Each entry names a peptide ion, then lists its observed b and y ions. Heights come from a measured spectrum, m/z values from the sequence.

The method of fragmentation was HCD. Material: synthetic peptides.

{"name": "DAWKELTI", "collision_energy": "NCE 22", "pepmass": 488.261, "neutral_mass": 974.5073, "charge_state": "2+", "Mz": [132.102,187.071,233.150,373.151,395.229,422.714,430.747,475.276,501.246,603.371,630.288,743.372,789.451,844.420], "height": [86,54,56,15,44,27,9,4,3,51,7,64,100,96], "ann": ["y1","b2","y2","b3","y6++","b7++","y7++","y4","b4","y5","b5","b6","y6","b7"]}

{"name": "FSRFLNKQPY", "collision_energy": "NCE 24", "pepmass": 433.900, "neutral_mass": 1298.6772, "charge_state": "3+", "Mz": [182.081,196.108,235.108,268.147,269.642,279.134,325.169,326.184,381.711,383.206,391.209,407.193,447.253,455.245,511.283,533.296,535.287,538.277,559.809,576.812,649.330,651.361,762.414,765.404,893.499], "height": [33,2,6,1,6,100,4,11,1,4,5,3,5,1,25,11,6,5,16,68,10,5,1,3,2], "ann": ["y1","b3++","b2","y4++","b4++","y2","y5++","b5++","y6++","b6++","b3","y3","b7++","y7++","b8++","y8++","y4","b4","b9++","y9++","y5","b5","y6","b6","b7"]}

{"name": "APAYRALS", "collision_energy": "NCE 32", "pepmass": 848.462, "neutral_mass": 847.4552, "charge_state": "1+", "Mz": [169.097,240.134,403.198,446.272,559.299,609.336,630.336,680.373,743.420,777.425], "height": [27,33,30,8,100,18,43,12,87,9], "ann": ["b2","b3","b4","y4","b5","y5","b6","y6","b7","y7"]}

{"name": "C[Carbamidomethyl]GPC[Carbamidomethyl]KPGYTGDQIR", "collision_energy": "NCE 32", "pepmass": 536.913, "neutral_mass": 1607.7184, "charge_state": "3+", "Mz": [175.119,218.059,288.203,315.112,345.182,416.262,460.691,475.143,503.751,567.799,588.310,603.238,647.814,689.358,696.340,724.851,757.312,852.421,909.442,920.375,1006.495,1134.590], "height": [14,28,4,27,7,27,3,5,17,25,60,2,14,50,50,31,3,11,20,2,100,7], "ann": ["y1","b2","y2","b3","y6++","y3","b8++","b4","y9++","y10++","y5","b5","y11++","y6","y12++","y13++","b7","y7","y8","b8","y9","y10"]}

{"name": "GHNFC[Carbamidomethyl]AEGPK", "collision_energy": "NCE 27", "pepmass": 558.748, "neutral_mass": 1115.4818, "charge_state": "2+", "Mz": [147.113,195.088,244.166,301.187,309.131,430.230,456.199,501.267,530.237,616.230,661.297,687.267,808.366,816.309,873.331,922.409], "height": [1,78,7,20,15,4,4,3,20,1,13,3,33,9,5,100], "ann": ["y1","b2","y2","y3","b3","y4","b4","y5","y9++","b5","y6","b6","y7","b7","b8","y8"]}

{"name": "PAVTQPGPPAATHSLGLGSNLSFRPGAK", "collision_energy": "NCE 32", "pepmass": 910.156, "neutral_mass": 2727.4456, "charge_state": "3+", "Mz": [147.113,169.097,218.150,268.166,369.213,372.224,497.272,528.325,651.346,675.394,741.889,762.426,820.947,871.471,906.989,989.553,1039.561,1068.071,1076.585,1116.598,1133.606,1231.151,1246.690,1280.685,1303.712,1416.796,1503.828,1640.887], "height": [2,50,1,41,16,6,23,2,1,2,2,5,3,2,3,4,28,15,4,100,14,8,4,3,14,6,9,3], "ann": ["y1","b2","y2","b3","b4","y4","b5","y5","b7","y6","b16++","y7","y16++","y17++","y18++","y9","y21++","y22++","y10","y23++","y11","y25++","y12","y26++","y13","y14","y15","y16"]}

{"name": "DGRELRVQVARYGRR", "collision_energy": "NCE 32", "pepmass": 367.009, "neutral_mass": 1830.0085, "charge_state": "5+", "Mz": [173.056,175.119,194.624,260.153,276.156,276.156,293.175,329.157,335.862,364.196,368.884,389.725,413.730,420.918,439.259,458.199,458.613,477.759,500.939,501.627,503.289,527.294,551.305,552.823,571.283], "height": [4,100,6,7,46,46,13,64,31,65,58,26,24,7,50,75,17,70,11,34,48,11,11,18,12], "ann": ["b2","y1","y3++","y6+++","b7+++","y4++","y7+++","b3","y8+++","b6++","y9+++","y6++","b7++","y10+++","y7++","b4","y11+++","b8++","b13+++","y12+++","y8++","b9++","y4","y9++","b5"]}

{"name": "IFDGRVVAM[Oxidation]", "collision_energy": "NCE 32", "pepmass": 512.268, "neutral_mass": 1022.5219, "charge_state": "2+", "Mz": [166.053,237.090,261.160,336.159,376.187,435.227,455.726,589.309,648.350,688.378,763.377,787.446,858.483,910.445], "height": [49,23,9,1,1,1,3,5,28,7,100,20,18,61], "ann": ["y1","y2","b2","y3","b3","y4","y8++","b5","y6","b6","y7","b7","b8","y8"]}

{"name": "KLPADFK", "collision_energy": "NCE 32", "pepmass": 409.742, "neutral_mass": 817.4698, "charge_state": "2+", "Mz": [147.113,242.186,289.153,294.181,409.208,480.245,525.303,577.298,672.372,690.382], "height": [16,9,9,59,15,10,4,100,2,11], "ann": ["y1","b2","y5++","y2","y3","y4","b5","y5","b6","y6"]}

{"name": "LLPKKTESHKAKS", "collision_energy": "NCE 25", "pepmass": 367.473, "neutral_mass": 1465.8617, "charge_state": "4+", "Mz": [106.050,217.142,227.175,285.672,305.182,329.188,381.888,414.238,433.277,444.233,451.933,508.280,572.328,620.854,887.458], "height": [2,1,4,1,1,4,1,100,2,2,13,9,6,3,2], "ann": ["y1","y4++","b2","y5++","y3","y6++","y10+++","y11+++","y4","y8++","y12+++","y9++","y10++","y11++","y8"]}

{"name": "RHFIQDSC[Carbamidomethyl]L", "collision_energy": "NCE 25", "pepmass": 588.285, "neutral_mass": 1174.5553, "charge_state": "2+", "Mz": [132.102,292.133,294.167,341.693,379.165,399.206,441.236,442.722,494.192,522.738,554.320,622.250,682.378,735.334,797.405,882.403,884.437,1044.468], "height": [16,100,29,10,27,41,36,44,18,83,92,35,67,19,64,11,99,29], "ann": ["y1","y2","b2","b5++","y3","b6++","b3","b7++","y4","b8++","b4","y5","b5","y6","b6","y7","b7","b8"]}

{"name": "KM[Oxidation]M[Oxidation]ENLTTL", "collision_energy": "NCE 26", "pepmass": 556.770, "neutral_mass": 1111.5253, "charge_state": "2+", "Mz": [132.102,233.150,333.633,334.197,390.175,423.173,440.699,666.259,779.343,880.390,981.438], "height": [28,100,6,13,11,11,24,21,45,68,22], "ann": ["y1","y2","b5++","y3","b6++","b3","b7++","b5","b6","b7","b8"]}

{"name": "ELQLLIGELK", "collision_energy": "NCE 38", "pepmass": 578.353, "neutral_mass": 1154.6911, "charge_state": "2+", "Mz": [147.113,243.134,260.197,371.193,389.239,446.261,484.277,559.345,597.361,672.429,767.466,785.513,913.572], "height": [29,16,67,16,9,100,6,83,1,75,1,55,18], "ann": ["y1","b2","y2","b3","y3","y4","b4","y5","b5","y6","b7","y7","y8"]}

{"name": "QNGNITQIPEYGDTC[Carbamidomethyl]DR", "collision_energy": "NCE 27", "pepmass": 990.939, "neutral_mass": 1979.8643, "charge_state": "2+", "Mz": [175.119,243.109,290.146,300.130,414.173,527.257,551.224,556.719,628.305,666.251,723.273,756.363,869.448,886.336,1015.379,1112.431,1225.515,1353.574,1454.622,1567.706,1681.749,1738.770], "height": [3,2,1,1,4,3,6,1,3,1,5,4,8,5,2,100,16,7,18,2,1,2], "ann": ["y1","b2","y2","b3","b4","b5","y4","y9++","b6","y5","y6","b7","b8","y7","y8","y9","y10","y11","y12","y13","y14","y15"]}